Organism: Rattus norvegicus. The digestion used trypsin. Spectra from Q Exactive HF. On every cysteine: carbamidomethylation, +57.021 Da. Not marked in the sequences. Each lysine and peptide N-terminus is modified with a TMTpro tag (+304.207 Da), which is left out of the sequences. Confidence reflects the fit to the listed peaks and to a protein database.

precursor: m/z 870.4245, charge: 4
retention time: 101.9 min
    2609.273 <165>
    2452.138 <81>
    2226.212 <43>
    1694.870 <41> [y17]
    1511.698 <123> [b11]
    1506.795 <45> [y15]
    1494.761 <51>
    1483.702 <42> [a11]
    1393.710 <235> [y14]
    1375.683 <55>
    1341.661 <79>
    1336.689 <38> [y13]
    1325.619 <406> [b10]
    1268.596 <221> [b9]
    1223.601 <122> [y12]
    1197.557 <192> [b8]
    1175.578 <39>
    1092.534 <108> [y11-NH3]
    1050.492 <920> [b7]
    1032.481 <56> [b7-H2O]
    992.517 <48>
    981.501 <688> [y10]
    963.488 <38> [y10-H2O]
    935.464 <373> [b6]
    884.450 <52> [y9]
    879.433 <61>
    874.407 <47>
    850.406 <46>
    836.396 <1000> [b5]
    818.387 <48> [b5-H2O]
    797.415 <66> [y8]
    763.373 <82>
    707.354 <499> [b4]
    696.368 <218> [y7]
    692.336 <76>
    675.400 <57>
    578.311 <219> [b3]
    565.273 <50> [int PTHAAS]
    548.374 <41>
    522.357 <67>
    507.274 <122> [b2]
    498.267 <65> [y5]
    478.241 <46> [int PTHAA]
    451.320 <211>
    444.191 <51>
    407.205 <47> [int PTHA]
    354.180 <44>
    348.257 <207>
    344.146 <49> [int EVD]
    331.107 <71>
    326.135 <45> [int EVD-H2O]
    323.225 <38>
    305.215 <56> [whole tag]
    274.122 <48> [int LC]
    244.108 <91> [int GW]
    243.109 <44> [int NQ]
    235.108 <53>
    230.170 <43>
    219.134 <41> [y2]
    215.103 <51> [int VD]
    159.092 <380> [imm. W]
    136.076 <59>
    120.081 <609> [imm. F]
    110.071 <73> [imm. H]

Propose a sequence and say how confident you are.
  SDAEEVDFAGWLCSTIGLNQPSTPTHAASI - near certain, 99%

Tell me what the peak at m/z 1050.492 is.
Assignment for m/z 1050.492: b7, i.e. the first 7 residues (SDAEEVD), charge 1+.